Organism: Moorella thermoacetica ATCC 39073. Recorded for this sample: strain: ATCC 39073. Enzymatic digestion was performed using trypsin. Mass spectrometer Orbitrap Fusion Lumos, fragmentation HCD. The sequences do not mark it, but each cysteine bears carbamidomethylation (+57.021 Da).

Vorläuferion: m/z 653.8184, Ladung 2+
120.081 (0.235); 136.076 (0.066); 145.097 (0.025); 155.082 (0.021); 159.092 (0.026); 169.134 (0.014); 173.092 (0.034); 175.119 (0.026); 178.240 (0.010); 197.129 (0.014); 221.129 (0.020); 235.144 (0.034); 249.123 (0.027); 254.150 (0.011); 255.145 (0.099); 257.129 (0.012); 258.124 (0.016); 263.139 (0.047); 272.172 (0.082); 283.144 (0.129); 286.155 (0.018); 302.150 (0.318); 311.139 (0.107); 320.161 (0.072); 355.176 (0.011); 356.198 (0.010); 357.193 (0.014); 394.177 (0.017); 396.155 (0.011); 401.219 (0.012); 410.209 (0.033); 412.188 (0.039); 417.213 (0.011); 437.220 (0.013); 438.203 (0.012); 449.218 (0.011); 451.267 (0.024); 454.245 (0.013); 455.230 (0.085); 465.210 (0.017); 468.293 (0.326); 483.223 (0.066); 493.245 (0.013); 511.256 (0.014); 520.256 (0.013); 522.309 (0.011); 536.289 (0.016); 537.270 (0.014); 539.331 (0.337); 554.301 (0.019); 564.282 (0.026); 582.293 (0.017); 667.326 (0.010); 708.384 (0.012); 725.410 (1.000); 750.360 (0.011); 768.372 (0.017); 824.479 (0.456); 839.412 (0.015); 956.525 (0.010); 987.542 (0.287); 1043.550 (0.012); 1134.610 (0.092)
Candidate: PVAAWMDYTPR - 0.30; alternatively something unlisted - 0.70
Measured neutral mass: 1305.622 Da
Matched peaks: y1 at 175.12, y2 at 272.17, y4 at 536.29, b2 at 197.13, y2-17 at 255.15, y3-17 at 356.20, a2 at 169.13, Imm-Y at 136.08, Imm-W at 159.09